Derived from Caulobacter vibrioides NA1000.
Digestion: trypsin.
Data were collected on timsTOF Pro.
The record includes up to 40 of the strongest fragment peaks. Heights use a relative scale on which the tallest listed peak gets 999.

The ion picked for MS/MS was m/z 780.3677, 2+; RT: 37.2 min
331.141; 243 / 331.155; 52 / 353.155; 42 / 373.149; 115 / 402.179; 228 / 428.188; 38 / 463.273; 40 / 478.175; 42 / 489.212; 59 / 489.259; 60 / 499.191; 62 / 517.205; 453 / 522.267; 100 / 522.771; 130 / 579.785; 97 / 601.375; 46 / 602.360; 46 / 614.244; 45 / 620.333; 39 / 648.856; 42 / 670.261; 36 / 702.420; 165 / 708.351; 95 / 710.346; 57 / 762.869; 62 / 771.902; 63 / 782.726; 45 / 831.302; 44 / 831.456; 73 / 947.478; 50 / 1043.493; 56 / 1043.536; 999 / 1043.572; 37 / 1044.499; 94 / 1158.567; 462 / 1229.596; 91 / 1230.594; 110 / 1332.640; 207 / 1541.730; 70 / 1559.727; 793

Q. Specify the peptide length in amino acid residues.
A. Its length is 14 residues.

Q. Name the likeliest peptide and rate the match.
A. SGWADPDETAEIIR
Match confidence: very strong, 99%

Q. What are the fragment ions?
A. b3 = 331.141, int WAD = 373.149, b4 = 402.179, a5 = 489.212, b5-H2O = 499.191, b5 = 517.205, y9++ = 522.267, y9++ isotope = 522.771, y10++ = 579.785, y5 = 601.375, y6 = 702.420, y12++ = 708.351, y7 = 831.456, y9 = 1043.536, y10 = 1158.567, y11 = 1229.596, y11 isotope = 1230.594, p = 1559.727

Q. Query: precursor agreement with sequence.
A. m/z calculated: 780.3705. Resulting error: -3.5 ppm.

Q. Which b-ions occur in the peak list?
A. b3, b4 and b5.

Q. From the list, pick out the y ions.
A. y5, y6, y7, y9, y10, y11 and y12.